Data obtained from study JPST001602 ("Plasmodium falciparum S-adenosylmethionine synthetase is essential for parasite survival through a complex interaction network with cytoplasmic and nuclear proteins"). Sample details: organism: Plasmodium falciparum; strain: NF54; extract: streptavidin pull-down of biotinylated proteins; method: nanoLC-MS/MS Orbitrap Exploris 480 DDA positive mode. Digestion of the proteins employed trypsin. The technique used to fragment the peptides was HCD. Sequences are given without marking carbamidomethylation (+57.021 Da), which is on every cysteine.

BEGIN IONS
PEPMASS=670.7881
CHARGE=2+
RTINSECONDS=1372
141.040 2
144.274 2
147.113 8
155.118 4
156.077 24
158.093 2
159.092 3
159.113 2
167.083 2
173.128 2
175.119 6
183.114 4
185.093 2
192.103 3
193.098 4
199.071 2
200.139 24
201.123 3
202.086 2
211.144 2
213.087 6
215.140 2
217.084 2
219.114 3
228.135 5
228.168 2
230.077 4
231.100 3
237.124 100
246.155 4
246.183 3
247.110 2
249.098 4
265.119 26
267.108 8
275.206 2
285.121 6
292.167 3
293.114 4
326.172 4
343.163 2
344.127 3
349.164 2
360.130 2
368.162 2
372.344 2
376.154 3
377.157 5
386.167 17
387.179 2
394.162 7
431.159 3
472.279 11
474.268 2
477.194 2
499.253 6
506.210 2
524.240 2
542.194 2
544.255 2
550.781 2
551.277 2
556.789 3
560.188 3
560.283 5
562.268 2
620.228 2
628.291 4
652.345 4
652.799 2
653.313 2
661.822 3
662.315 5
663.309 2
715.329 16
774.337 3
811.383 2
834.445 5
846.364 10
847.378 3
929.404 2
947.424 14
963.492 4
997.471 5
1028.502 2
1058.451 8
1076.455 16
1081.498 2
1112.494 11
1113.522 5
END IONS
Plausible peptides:
1. TYETMSEITEH - confident, 99%
Mods: none
Formula: C56H85N13O23S
Calculated monoisotopic mass: 1339.5602 Da
Precursor error: +1.1 ppm
Matched intensity: 56%
Backbone bonds with an ion: 9 of 10
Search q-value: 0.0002
Peak identities:
- y(1), 156.077
- int SE-H2O, 199.071
- int ET-H2O, 213.087
- int IT, 215.140
- int SE, 217.084
- int ET, 231.100
- a(2), 237.124
- b(2)-H2O, 247.110
- b(2), 265.119
- y(2)-H2O, 267.108
- y(2), 285.121
- int YE, 293.114
- y(6)-H2O++, 349.164
- y(3)-H2O, 368.162
- b(3)-H2O, 376.154
- y(3), 386.167
- b(3), 394.162
- b(4)-H2O, 477.194
- y(4), 499.253
- y(5), 628.291
- y(6), 715.329
- y(7), 846.364
- y(8)-H2O, 929.404
- y(8), 947.424
- y(9)-H2O, 1058.451
- y(9), 1076.455